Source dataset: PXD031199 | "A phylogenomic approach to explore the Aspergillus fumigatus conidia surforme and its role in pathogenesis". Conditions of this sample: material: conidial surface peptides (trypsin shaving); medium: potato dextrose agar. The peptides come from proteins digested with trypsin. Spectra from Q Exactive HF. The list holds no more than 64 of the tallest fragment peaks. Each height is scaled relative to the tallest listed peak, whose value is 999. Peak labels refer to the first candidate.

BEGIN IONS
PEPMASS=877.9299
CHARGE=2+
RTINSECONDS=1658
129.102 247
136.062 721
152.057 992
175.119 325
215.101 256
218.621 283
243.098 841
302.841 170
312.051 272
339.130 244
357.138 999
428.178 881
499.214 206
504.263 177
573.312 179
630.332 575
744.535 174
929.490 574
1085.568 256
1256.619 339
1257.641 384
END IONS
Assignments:
| m/z | ion |
|---|---|
| 175.12 | y(1) |
| 215.10 | a(2) |
| 243.10 | b(2) |
| 339.13 | b(3)-H2O |
| 357.14 | b(3) |
| 428.18 | b(4) |
| 499.21 | b(5) |
| 573.31 | y(5) |
| 630.33 | y(6) |
| 929.49 | y(9) |
First choice: [Formyl]-DVNAAGNGVGNKGNANVR (prob. 0.90)
Modifications: formylation on the N-terminus; Precursor neutral mass: 1753.845 Da; Residues whose order the peaks leave open: D1-V2, G6-V9, G10-K12, N14-V17